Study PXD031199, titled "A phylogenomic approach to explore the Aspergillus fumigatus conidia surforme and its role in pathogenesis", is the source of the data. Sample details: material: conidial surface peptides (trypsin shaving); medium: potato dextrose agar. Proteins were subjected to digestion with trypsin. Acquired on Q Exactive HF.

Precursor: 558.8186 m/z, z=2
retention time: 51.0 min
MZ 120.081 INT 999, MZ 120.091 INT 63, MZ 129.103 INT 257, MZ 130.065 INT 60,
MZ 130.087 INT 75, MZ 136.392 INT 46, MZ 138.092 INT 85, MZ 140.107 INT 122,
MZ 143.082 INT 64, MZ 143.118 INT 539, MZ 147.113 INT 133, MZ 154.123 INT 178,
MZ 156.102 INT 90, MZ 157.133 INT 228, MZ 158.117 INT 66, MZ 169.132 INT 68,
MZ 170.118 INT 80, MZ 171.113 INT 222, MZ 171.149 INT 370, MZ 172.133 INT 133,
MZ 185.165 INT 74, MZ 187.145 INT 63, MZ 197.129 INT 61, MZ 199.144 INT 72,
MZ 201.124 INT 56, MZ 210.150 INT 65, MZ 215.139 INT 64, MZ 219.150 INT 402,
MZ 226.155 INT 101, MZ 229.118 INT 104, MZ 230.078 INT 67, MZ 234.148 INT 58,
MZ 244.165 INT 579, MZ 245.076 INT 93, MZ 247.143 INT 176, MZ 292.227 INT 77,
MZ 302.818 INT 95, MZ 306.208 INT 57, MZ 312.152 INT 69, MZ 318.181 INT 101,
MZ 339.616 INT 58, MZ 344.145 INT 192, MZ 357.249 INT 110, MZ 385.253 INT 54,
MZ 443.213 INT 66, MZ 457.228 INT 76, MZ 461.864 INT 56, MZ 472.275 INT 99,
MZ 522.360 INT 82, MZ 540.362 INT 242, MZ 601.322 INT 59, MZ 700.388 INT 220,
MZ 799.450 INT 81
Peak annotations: 147.11: y1 +K; 244.17: y2 +P; 357.25: y3 +L; 472.28: y4 +D; 601.32: y5 +E; 700.39: y6 +V; 799.45: y7 +V; 171.11: b2 +AV; 318.18: b3 +F; 129.10: y1-H2O; 130.09: y1-NH3; 226.16: y2-H2O; 143.12: a2; 171.15: internal-VV-CO; 199.14: internal-VV; 201.12: internal-VE-CO; 219.15: internal-VF-CO; 229.12: internal-VE; 245.08: internal-ED; 247.14: internal-VF; 344.15: internal-VED; 443.21: internal-VVED; 457.23: internal-VEDL; 120.08: imm(F)
Ranking:
* AVFVVEDLPK | near certain
Molecular formula: C53H85N11O15
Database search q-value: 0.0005
Source protein: Acetyl-coenzyme A synthetase (AFUA_4G11080, Q4WQ02)
Protein positions: 614-623
Precursor neutral mass: 1115.623 Da
Residues whose order the peaks leave open: A1-V2